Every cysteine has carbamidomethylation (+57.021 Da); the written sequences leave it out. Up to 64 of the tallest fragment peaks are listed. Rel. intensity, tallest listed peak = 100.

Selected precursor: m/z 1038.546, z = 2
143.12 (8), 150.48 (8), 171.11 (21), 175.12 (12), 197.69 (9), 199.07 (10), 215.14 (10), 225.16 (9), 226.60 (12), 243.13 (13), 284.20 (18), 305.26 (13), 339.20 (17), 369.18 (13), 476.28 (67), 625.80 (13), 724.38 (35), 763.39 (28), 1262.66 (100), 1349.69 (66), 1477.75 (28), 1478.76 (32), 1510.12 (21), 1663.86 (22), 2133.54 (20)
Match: GLIESVQSPTSTLATDTSIR [fairly confident]
Modified residues: none | Cleavages seen: 9 of 19 | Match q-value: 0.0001 | Protein: aspartyl aminopeptidase (MMYC01_209818, A0A175VSR2) | Location: 334-353 | Taxon: Madurella mycetomatis | Observed mass: 2075.077 Da
Annotation: 143.12 a2 | 171.11 b2 | 175.12 y1 | 215.14 internal TL | 243.13 internal IE | 284.20 b3 | 476.28 y4 | 763.39 y7 | 1262.66 y12 | 1349.69 y13 | 1477.75 y14 | 1478.76 y14 isotope | 1663.86 y16

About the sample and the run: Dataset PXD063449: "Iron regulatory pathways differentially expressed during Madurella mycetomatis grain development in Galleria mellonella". The origin of the sample is Madurella mycetomatis. Sample details: strain: MM55; material: mycelia; treatment: iron limitation; time: 7 days; medium: iron-deplete yeast nitrogen base with glucose and glutamine, pH 6.5; extract: SDS lysate, FASP tryptic digest. The digest was prepared with trypsin. Spectra were acquired by HCD fragmentation; the instrument was Q Exactive.